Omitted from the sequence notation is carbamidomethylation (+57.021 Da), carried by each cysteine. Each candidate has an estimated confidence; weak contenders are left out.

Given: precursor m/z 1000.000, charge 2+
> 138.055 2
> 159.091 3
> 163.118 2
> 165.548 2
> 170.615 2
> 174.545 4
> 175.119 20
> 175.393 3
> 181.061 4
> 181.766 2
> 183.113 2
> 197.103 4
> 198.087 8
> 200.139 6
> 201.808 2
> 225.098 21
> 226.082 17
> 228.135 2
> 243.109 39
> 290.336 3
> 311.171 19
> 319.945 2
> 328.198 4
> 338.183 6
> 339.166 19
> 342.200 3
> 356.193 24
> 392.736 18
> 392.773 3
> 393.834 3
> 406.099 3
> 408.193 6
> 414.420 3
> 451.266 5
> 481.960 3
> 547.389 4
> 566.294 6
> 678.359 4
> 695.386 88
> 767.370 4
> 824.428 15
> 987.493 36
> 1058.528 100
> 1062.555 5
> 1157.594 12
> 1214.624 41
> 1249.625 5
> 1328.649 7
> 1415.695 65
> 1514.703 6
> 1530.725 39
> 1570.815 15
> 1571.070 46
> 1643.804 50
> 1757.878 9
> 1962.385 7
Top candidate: QNILDSNGVAYEPFYIR 0.99
Monoisotopic mass: 1997.9847 Da | Intensity explained: 76% | Cleavages seen: 12 of 16 | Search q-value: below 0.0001 | Protein match: Fascin, putative (C4QKQ7) | Location: 494-510 | Observed mass: 1997.985 Da | Residues whose order the peaks leave open: Q1-N2, S6-N7, P13-F14, Y15-I16
Peak annotations:
m/z 175.119: y1
m/z 200.139: int(NI-CO)
m/z 225.098: b2-H2O
m/z 226.082: b2-NH3
m/z 228.135: int(NI)
m/z 243.109: b2
m/z 328.198: a3
m/z 338.183: b3-H2O
m/z 339.166: b3-NH3
m/z 342.200: int(ILD)
m/z 356.193: b3
m/z 408.193: int(PFY)
m/z 451.266: y3
m/z 566.294: b5-H2O
m/z 678.359: y5-NH3
m/z 695.386: y5
m/z 767.370: b7-H2O
m/z 824.428: y6
m/z 987.493: y7
m/z 1058.528: y8
m/z 1157.594: y9
m/z 1214.624: y10
m/z 1415.695: y12
m/z 1530.725: y13
m/z 1643.804: y14

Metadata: This sample is of Schistosoma mansoni origin. Conditions of this sample: material: esophageal fragment; time: adult, 45 days after mouse infection. Peptides were produced with trypsin as the protease.